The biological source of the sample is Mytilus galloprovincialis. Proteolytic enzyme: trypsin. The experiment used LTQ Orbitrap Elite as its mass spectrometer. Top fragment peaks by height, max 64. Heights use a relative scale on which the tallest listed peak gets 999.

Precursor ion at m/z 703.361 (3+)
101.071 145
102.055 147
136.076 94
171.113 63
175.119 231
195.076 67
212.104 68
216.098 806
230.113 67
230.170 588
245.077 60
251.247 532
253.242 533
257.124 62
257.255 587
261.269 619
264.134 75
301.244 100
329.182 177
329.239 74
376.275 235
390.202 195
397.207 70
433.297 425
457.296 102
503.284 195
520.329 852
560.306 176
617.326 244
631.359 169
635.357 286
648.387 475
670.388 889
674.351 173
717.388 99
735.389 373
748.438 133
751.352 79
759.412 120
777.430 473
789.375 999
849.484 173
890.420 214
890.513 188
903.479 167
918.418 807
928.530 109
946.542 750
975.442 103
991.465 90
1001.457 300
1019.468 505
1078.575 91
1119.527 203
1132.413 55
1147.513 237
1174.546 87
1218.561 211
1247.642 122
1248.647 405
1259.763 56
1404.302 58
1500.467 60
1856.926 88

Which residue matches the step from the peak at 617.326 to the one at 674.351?
They sit 57.025 apart, and that matches glycine (G) (residue mass 57.021).

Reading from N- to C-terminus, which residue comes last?
K, that is, lysine.

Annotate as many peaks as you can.
376.275  y1
433.297  y2
520.329  y3
648.387  y4
777.430  y5
890.513  y6
390.202  b1
503.284  b2
560.306  b3
617.326  b4
674.351  b5
789.375  b6
918.418  b7
1019.468  b8
1147.513  b9
1218.561  b10
631.359  y4-NH3
759.412  y5-H2O
1001.457  b8-H2O
890.420  a7
991.465  a8
1119.527  a9
171.113  IG internal
212.104  TQ-H2O internal
216.098  QS internal
230.113  TQ internal
245.077  DE internal
101.071  immonium Q
102.055  immonium E
230.170  intact tag

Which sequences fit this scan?
(tmt)-C(cam)IGGGDETQALEQSGK(tmt)
Chance of being right: 99%
Could also be: none close

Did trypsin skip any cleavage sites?
Missed cleavages: none.

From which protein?
Glutaredoxin 3 (MGAL_10B007503, A0A8B6F9G8), residues 84 to 99.

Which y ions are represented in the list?
y1, y2, y3, y4, y5 and y6.

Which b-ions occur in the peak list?
b1, b2, b3, b4, b5, b6, b7, b8, b9 and b10.